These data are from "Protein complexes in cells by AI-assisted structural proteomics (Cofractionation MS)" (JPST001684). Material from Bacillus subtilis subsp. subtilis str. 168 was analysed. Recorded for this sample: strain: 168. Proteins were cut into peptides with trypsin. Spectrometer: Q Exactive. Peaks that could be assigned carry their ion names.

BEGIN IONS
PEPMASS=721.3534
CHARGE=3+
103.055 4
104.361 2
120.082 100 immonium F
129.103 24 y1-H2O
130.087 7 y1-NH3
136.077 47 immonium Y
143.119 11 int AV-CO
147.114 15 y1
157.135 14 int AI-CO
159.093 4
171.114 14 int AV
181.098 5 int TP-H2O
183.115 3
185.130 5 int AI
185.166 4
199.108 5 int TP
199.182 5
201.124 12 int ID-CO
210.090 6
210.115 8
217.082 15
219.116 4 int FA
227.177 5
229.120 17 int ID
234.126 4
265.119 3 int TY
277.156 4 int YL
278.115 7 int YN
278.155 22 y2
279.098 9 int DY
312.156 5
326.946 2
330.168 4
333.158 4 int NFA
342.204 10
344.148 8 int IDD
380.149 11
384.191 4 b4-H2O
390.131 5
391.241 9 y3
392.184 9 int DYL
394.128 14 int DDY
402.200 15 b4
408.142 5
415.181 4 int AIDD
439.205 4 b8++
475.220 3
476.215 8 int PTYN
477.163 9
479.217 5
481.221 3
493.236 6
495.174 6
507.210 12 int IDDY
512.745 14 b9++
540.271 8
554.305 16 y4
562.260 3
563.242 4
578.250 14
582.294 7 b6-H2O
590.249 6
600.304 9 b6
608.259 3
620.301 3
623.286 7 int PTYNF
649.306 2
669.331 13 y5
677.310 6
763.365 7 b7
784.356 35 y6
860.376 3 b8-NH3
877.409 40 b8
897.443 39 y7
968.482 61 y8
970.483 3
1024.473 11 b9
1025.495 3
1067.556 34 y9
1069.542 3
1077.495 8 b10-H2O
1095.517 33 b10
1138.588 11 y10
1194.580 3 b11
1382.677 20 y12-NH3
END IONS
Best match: KDGTPTYNFAVAIDDYLMK
Assignment confidence: 0.99
Modified residues: none | Chemical formula: C98H148N22O31S | Calculated monoisotopic mass: 2161.0402 Da | Mass error: -0.8 ppm | Backbone bonds with an ion: 14 of 18 | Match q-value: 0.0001 | Organism: Bacillus subtilis | Residues the ladder does not order: K1-T4, P5-T6